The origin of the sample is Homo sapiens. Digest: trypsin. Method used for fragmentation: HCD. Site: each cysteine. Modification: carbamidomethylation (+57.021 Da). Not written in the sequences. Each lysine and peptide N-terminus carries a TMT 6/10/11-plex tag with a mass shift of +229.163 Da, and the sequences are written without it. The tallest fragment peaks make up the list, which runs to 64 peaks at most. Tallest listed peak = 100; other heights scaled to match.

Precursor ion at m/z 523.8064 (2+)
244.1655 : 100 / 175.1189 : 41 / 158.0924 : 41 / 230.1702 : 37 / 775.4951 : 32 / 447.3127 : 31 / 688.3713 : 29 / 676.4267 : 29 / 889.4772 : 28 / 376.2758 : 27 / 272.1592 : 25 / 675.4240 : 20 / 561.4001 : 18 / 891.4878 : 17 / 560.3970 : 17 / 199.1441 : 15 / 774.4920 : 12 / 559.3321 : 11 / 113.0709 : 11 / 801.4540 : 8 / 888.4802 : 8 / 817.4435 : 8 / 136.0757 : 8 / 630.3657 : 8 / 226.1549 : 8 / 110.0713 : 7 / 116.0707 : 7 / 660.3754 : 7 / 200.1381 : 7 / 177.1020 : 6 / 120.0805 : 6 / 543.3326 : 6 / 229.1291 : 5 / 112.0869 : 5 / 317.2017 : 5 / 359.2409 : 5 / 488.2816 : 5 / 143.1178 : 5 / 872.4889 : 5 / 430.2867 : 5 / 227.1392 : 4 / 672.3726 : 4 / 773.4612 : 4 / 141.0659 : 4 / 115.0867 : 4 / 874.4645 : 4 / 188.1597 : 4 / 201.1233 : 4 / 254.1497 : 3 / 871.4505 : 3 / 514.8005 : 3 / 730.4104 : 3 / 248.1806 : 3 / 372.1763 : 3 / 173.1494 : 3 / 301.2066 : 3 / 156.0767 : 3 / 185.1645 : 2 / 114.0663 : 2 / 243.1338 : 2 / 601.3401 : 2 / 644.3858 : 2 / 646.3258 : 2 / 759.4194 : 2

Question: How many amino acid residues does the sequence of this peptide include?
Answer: 7 residues long.

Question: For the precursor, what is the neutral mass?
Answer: With 1.00728 as the proton mass, (m/z − 1.00728) × 2 = 1045.598 Da.

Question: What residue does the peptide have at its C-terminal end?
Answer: Arginine (R)

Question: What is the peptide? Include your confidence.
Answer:
* SIEELAR, confident, 98%

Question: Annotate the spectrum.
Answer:
175.1189 y1
359.2409 y3
488.2816 y4
730.4104 y6
317.2017 b1
430.2867 b2
559.3321 b3
688.3713 b4
801.4540 b5
872.4889 b6
158.0924 y1-NH3
229.1291 y2-NH3
660.3754 a4
773.4612 a5
514.8005 precursor-H2O++
372.1763 int IEE
112.0869 imm R-NH3
230.1702 intact tag